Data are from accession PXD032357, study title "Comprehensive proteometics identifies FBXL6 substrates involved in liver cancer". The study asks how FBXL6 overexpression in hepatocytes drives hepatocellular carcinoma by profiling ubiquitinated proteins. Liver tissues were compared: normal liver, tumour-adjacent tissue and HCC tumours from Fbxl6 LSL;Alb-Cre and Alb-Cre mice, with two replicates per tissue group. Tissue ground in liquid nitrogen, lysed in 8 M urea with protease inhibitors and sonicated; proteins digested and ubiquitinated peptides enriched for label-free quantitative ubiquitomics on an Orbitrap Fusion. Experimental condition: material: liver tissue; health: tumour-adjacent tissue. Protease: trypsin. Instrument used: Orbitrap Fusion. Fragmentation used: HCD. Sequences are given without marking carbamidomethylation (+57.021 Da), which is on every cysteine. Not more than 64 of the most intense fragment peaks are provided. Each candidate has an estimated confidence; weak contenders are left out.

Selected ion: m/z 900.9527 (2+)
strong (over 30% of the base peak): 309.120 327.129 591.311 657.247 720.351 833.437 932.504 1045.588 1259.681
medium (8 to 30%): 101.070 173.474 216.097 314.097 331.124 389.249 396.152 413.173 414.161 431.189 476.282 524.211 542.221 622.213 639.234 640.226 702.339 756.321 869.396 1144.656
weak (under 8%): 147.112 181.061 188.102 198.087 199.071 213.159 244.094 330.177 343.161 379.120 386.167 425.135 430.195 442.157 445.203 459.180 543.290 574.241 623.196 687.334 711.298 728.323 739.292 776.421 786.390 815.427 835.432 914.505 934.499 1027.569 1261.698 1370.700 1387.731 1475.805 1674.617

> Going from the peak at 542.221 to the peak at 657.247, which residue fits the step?
With a residue mass of 115.027, aspartate (D) matches the gap of 115.026.

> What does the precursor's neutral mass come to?
With 1.00728 as the proton mass, (m/z − 1.00728) × 2 = 1799.891 Da.

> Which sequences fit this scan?
1) (-17.03)-QSQSQDVLVLEDSK(+114.04)K, probability 99%

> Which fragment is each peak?
147.112	y1
389.249	y2
476.282	y3
591.311	y4
720.351	y5
833.437	y6
932.504	y7
1045.588	y8
1144.656	y9
1259.681	y10
1387.731	y11
199.071	b2
327.129	b3
414.161	b4
542.221	b5
657.247	b6
756.321	b7
869.396	b8
702.339	y5-H2O
815.427	y6-H2O
1027.569	y8-H2O
181.061	b2-H2O
309.120	b3-H2O
396.152	b4-H2O
524.211	b5-H2O
639.234	b6-H2O
640.226	b6-NH3
739.292	b7-NH3
386.167	a4
728.323	a7
188.102	int(SQ-CO)
198.087	int(SQ-H2O)
213.159	int(VL)
216.097	int(SQ)
244.094	int(QD)
330.177	int(SK(+114.04))
331.124	int(SQD)
343.161	int(QDV)
430.195	int(SQDV)
431.189	int(SQSQ)
445.203	int(DSK(+114.04))
459.180	int(QSQD)
101.070	imm. Q